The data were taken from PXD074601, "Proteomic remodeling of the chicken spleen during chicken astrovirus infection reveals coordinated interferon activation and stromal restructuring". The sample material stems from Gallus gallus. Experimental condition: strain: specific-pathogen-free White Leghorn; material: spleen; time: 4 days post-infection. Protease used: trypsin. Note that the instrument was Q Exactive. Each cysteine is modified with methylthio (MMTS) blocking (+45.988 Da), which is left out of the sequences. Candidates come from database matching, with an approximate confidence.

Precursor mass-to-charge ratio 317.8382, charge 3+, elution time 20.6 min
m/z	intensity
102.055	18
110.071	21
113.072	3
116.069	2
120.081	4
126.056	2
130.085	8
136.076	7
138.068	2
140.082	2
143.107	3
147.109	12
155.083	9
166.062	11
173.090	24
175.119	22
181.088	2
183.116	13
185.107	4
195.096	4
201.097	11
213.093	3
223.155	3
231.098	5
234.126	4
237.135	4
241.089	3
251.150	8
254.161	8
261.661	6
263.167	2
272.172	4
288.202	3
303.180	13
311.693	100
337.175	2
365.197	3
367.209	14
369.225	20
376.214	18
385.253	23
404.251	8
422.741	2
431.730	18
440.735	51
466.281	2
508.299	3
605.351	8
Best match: AEEPRPPR
How sure: high, 99%
Alternatives: nothing close
Modified residues: none
Chemical formula: C40H66N14O13
Theoretical neutral mass: 950.4934 Da
Precursor mass error: -0.6 ppm
Share of listed intensity explained: 62%
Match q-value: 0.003
Taxon: Gallus gallus
Observed mass: 950.493 Da
Stretches of unproven order: none
Matched peaks:
- 175.119: y1 +R
- 272.172: y2 +P
- 369.225: y3 +P
- 263.167: y4^2+ +R
- 311.693: y5^2+ +P
- 376.214: y6^2+ +E
- 440.735: y7^2+ +E
- 254.161: y2-H2O
- 508.299: y4-NH3
- 605.351: y5-NH3
- 303.180: y5-NH3^2+
- 367.209: y6-H2O^2+
- 431.730: y7-H2O^2+
- 173.090: a2
- 102.055: immonium E